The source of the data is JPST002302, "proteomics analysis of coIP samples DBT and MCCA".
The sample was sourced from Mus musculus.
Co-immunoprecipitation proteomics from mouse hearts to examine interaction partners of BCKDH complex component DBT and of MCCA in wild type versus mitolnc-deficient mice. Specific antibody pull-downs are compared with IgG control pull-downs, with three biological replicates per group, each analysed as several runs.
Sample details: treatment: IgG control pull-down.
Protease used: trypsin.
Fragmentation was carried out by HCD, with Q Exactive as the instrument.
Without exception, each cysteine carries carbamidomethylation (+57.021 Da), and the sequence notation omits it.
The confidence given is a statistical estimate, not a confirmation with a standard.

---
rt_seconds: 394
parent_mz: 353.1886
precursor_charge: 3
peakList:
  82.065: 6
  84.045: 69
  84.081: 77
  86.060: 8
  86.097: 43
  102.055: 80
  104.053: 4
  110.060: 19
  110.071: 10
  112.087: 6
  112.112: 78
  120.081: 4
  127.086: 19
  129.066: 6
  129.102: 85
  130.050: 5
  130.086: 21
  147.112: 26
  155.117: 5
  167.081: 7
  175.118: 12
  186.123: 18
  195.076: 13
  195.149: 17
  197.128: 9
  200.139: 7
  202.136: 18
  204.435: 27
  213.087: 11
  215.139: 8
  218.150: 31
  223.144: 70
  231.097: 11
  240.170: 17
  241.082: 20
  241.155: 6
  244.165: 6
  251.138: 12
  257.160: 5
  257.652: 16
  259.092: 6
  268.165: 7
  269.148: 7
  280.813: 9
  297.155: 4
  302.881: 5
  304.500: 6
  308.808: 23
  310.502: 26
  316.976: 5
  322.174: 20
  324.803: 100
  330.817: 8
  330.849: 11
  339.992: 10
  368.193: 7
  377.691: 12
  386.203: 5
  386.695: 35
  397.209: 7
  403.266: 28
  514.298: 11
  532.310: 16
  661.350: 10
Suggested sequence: [Delta:H(2)C(2)]-QLEEEGKAK
Probability: 0.80
Other contenders: none close
Ions assigned: 84.045 is immonium E-H2O | 84.081 is immonium K-NH3 | 86.097 is immonium L/I | 102.055 is immonium E | 127.086 is a1 | 129.102 is y1-H2O | 130.086 is y1-NH3 | 147.112 is y1 | 200.139 is y2-H2O | 202.136 is y4++ | 218.150 is y2 | 240.170 is a2 | 251.138 is b2-NH3 | 257.160 is GKA internal | 257.652 is y5-H2O++ | 268.165 is b2 | 322.174 is y6-H2O++ | 386.203 is EGKA internal | 386.695 is y7-H2O++ | 397.209 is b3 | 403.266 is y4 | 514.298 is y5-H2O | 532.310 is y5 | 661.350 is y6